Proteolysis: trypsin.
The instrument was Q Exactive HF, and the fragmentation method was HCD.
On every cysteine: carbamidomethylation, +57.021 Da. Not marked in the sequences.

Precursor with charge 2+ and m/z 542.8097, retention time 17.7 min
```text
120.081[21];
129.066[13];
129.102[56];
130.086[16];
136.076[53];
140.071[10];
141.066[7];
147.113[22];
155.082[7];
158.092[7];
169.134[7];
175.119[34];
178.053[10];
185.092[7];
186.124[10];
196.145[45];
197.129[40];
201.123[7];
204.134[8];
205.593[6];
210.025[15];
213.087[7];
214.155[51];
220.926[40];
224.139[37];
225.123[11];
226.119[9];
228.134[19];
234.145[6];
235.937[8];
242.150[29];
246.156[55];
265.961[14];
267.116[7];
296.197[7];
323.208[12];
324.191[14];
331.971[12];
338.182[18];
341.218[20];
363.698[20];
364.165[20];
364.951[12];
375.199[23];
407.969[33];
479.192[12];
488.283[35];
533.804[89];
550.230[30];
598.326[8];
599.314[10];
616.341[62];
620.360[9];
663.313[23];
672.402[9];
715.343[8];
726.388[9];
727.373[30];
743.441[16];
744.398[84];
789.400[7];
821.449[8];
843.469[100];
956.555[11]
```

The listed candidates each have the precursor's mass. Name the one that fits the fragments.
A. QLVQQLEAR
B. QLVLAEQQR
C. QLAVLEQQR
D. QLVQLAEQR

Candidate A.

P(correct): 99%
Peak labels: 175.12 [y1]; 246.16 [y2]; 375.20 [y3]; 488.28 [y4]; 616.34 [y5]; 744.40 [y6]; 843.47 [y7]; 956.56 [y8]; 242.15 [b2]; 341.22 [b3]; 158.09 [y1-NH3]; 598.33 [y5-H2O]; 599.31 [y5-NH3]; 726.39 [y6-H2O]; 727.37 [y6-NH3]; 363.70 [y6-H2O 2+]; 224.14 [b2-H2O]; 225.12 [b2-NH3]; 323.21 [b3-H2O]; 324.19 [b3-NH3]; 821.45 [b7-H2O]; 214.16 [a2]; 533.80 [p-H2O 2+]; 228.13 [internal-VQ]